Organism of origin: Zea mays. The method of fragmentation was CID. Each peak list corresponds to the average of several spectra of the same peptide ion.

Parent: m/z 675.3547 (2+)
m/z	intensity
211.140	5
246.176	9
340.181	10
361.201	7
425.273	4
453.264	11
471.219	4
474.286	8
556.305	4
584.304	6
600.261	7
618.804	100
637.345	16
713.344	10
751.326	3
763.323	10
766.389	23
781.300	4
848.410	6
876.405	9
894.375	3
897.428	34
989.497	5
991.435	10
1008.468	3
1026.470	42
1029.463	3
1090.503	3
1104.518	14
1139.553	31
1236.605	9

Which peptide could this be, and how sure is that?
{"LPLEMEYIDVK": "99%"}

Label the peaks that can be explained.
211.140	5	b2
246.176	9	y2
340.181	10	int(PLE)
361.201	7	y3
425.273	4	a4
453.264	11	b4
471.219	4	int(PLEM)
474.286	8	y4
556.305	4	a5
584.304	6	b5
600.261	7	int(PLEME)
618.804	100	y10(2+)
637.345	16	y5
713.344	10	b6
751.326	3	?
763.323	10	int(PLEMEY)
766.389	23	y6
781.300	4	?
848.410	6	a7
876.405	9	b7
894.375	3	?
897.428	34	y7
989.497	5	b8
991.435	10	?
1008.468	3	y8-18
1026.470	42	y8
1029.463	3	?
1090.503	3	?
1104.518	14	b9
1139.553	31	y9
1236.605	9	y10

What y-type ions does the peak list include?
y2, y3, y4, y5, y6, y7, y8, y9 and y10.

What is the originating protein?
Methylthioribose-1-phosphate isomerase (IDI2, B6TZD1), residues 25 to 35.

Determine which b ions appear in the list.
b2, b4, b5, b6, b7, b8 and b9.